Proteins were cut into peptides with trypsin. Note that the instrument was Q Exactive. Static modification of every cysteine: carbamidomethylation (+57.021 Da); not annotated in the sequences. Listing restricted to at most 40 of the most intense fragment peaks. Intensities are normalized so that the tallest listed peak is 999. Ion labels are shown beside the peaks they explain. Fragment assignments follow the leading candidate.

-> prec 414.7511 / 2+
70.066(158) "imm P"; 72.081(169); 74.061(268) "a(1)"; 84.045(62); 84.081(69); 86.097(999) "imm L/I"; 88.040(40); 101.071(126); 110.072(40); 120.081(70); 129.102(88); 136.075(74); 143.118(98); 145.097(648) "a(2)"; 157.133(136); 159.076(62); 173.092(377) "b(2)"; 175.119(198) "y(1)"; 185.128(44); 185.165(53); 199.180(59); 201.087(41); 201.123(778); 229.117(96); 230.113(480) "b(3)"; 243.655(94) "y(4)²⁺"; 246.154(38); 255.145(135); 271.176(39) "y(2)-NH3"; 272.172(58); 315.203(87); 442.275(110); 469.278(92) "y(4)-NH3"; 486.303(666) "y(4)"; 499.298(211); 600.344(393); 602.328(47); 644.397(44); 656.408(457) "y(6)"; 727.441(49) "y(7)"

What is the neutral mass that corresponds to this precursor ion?
Subtract 1.00728 from the m/z and multiply the result by 2: 827.488 Da.

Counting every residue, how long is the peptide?
Residues: 8.

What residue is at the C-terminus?
Arginine, written R.

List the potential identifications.
TAGLPTLR
Conf.: 0.99

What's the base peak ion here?
At m/z 86.097: imm L/I, corresponding to the immonium ion of leucine or isoleucine.

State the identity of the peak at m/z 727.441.
At m/z 727.441: y(7), corresponding to the last 7 residues (AGLPTLR), charge 1+.